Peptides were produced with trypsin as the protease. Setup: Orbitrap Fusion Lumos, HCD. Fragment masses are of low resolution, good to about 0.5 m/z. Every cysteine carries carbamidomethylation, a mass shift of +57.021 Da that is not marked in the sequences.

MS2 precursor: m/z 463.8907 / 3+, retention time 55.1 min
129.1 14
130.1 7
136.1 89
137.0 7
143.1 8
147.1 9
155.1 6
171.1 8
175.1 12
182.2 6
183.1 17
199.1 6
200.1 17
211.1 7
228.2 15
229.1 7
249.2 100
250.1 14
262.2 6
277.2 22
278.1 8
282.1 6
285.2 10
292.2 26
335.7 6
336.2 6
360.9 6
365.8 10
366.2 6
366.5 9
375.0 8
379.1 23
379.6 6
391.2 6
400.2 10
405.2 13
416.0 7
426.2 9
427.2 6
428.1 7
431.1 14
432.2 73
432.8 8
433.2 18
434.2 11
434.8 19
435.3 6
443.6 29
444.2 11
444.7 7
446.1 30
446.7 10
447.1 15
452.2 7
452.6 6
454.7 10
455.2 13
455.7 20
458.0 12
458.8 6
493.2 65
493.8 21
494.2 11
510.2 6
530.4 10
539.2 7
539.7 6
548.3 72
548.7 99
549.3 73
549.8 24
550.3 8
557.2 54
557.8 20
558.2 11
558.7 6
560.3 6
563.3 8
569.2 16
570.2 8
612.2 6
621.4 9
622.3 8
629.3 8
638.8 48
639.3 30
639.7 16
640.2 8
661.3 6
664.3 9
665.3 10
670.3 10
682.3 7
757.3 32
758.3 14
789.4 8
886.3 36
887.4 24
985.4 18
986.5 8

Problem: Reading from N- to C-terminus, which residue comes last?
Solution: The residue is arginine (R).

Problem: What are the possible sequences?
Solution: LYQVESTHPCR
Confidence: 99%

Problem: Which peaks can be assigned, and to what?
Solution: 175.1 (y1); 432.2 (y3); 569.2 (y4); 285.2 (y4++); 670.3 (y5); 335.7 (y5++); 757.3 (y6); 379.1 (y6++); 886.3 (y7); 443.6 (y7++); 985.4 (y8); 493.2 (y8++); 557.2 (y9++); 638.8 (y10++); 277.2 (b2); 405.2 (b3); 548.3 (y9-H2O++); 249.2 (a2); 458.0 (prec-H2O+++); 136.1 (immonium Y); 758.3 (y6 iso1); 887.4 (y7 iso1); 986.5 (y8 iso1)